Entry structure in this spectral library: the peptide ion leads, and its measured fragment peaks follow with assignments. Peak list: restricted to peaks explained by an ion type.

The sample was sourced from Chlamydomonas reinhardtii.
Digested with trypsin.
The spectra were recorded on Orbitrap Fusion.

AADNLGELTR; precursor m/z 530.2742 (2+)
1. 102.055: 8 (imm E)
2. 115.086: 21 (a2+)
3. 143.081: 14 (b2+)
4. 175.119: 13 (y1+)
5. 389.250: 15 (y3+)
6. 518.292: 18 (y4+)
7. 575.314: 100 (y5+)
8. 688.399: 21 (y6+)
9. 802.440: 13 (y7+)
10. 900.438: 10 (y8-NH3+)
11. 917.466: 28 (y8+)
How sure: almost certain, 99%